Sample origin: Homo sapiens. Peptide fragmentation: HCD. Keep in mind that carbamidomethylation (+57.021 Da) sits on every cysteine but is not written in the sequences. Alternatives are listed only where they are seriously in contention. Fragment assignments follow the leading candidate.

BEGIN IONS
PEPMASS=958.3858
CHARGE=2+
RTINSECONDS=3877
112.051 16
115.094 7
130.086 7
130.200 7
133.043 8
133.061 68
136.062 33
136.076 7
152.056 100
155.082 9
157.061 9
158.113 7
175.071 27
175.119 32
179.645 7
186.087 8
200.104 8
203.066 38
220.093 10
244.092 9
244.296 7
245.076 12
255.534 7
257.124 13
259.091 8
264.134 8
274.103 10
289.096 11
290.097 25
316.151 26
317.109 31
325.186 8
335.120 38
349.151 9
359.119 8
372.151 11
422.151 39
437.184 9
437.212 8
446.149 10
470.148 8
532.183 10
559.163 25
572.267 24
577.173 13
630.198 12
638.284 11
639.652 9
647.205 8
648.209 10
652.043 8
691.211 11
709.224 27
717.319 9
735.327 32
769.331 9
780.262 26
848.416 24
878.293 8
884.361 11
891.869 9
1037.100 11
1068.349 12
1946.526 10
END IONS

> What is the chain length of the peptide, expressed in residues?
It has 18 residues.

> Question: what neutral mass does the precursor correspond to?
1914.757 Da, obtained as 2 × (m/z − 1.00728).

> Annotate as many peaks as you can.
y1 at 133.061, y2 at 220.093, y3 at 335.120, y4 at 422.151, y7 at 709.224, y8 at 780.262, y10 at 1068.349, b3 at 316.151, b6 at 572.267, b7 at 735.327, b8 at 848.416, y2-17 at 203.066, y3-18 at 317.109, y7-18 at 691.211, b7-18 at 717.319, int GQ at 186.087, int QA at 200.104, int DAG at 244.092, int AGQ at 257.124, int SDA at 274.103, int CQ at 289.096, int SN[+0.9840]S at 290.097, int GQY at 349.151, int AGDD at 359.119, int DAGQ at 372.151, int YLC at 437.184, immonium C(cam) at 133.043, immonium Y at 136.076

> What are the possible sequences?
{"LSDAGQYLCQAGDDSN[+0.9840]SN": "95%"}

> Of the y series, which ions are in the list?
y1, y2, y3, y4, y7, y8 and y10.

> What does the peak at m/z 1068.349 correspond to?
Ion: y10. m/z: 1068.349. Corresponds to the last 10 residues (CQAGDDSNSN), charge 1+.

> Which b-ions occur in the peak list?
b3, b6, b7 and b8.